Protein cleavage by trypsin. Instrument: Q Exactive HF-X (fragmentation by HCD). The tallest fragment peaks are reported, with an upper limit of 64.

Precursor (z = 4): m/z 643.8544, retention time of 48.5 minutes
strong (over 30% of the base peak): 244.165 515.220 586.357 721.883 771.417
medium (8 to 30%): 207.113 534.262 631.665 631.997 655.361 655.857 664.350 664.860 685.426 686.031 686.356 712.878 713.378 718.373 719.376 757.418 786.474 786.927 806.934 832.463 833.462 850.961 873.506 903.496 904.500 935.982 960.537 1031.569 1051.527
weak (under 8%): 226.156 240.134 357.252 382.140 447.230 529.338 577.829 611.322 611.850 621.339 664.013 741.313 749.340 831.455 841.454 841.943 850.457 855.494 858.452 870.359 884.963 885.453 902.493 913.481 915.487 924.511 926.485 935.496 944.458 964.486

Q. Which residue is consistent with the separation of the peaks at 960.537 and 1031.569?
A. The gap is 71.032, which matches alanine (A), residue mass 71.037.

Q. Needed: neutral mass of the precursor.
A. 2571.388 Da, which is the difference m/z − 1.00728 multiplied by 4.

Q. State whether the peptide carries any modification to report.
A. The answer is no.

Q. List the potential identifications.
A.
  KGLTVVTRSPDSSNVASSTVGTALPK [99%]

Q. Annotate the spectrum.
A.
226.16: y2-H2O
244.17: y2
357.25: y3
529.34: y5
577.83: b11++
586.36: y6
621.34: b12++
655.86: b13-H2O++
664.86: b13++
685.43: y7
712.88: b14-H2O++
713.38: b14-NH3++
721.88: b14++
771.42: b15++
786.47: y8
806.93: b16++
841.45: b17-H2O++
841.94: b17-NH3++
850.46: b17++
855.49: y9-H2O
873.51: y9
884.96: b18-H2O++
885.45: b18-NH3++
935.50: b19-H2O++
935.98: b19-NH3++
960.54: y10
1031.57: y11
Another precursor seems to contribute: SFM(ox)ALSQDIQK (2+), giving b3 382.14, y6 718.37, y7 831.46, y8 902.49